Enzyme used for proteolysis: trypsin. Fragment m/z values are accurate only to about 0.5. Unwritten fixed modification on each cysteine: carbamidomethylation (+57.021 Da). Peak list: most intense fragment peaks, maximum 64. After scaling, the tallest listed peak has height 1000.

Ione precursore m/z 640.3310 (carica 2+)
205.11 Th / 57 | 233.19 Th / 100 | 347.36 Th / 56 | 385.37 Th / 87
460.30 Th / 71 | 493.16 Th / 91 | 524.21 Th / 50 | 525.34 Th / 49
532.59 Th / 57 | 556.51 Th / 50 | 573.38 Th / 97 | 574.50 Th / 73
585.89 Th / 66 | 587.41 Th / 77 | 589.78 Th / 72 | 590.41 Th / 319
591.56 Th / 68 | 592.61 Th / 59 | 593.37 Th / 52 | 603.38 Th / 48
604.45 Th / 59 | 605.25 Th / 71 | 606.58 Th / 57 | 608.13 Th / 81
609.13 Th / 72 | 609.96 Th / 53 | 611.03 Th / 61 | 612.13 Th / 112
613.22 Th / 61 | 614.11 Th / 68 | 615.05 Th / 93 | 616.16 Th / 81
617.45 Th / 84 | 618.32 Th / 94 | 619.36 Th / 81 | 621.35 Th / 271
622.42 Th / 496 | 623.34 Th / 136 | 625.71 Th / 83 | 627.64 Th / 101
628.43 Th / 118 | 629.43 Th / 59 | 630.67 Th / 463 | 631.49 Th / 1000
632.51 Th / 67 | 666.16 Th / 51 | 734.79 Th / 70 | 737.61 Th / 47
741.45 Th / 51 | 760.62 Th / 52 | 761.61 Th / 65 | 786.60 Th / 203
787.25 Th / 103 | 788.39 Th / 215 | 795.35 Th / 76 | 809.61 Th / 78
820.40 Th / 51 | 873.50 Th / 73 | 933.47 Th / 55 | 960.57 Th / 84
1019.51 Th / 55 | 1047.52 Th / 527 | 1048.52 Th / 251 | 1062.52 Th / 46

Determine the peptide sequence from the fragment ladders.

Converting the precursor at m/z 640.3310 (2+) to neutral mass gives 1278.647 Da.

y series, reading in from the C-terminus, initial value water plus a proton (19.018):
y 347.36: +328.34 = residues left unassigned
y 460.30: +112.94 = L/I
y 573.38: +113.08 = L/I
y 786.60: +213.22 = a mass that would fit G + R, or N + V
y 873.50: +86.90 = S
y 960.57: +87.07 = S
y 1047.52: +86.95 = S
Going from the last y ion to the whole peptide (MH+): 232.13 = a mass that would fit M + T

b ions read from the N-terminal end; the starting point is a proton (1.007):
b2 233.19: +232.18 = a mass that would fit M + T
b 608.13: +374.94 = residues left unassigned
b 820.40: +212.27 = a mass that would fit D + P, or L/I + V
b 933.47: +113.07 = L/I
b 1062.52: +129.05 = E
Remaining mass between the last b ion and MH+ - H2O: 199.12 = a mass that would fit A + K/Q

Between the cleavages of b 608.13 and y 786.60, by the precursor mass: 114.07 = N
Between the cleavages of b 608.13 and y 573.38, by the precursor mass: 99.15 = V

Partial sequence: {232.18}SSSNVLLE{199.12}. Read L as L or I.

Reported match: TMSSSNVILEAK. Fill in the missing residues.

232.18: TM, 232.088 by calculation
199.12: AK, 199.132 by calculation
The peptide's calculated mass is 1278.649 Da.

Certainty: secure
Matched peaks: a2 at 205.11 | b2 at 233.19 | y3 at 347.36 | y4 at 460.30 | y5 at 573.38 | b6 at 608.13 | prec-H2O++ at 631.49 | y7 at 786.60 | b8 at 820.40 | y8 at 873.50 | b9 at 933.47 | y9 at 960.57 | y10 at 1047.52 | y10 M+1 at 1048.52 | b10 at 1062.52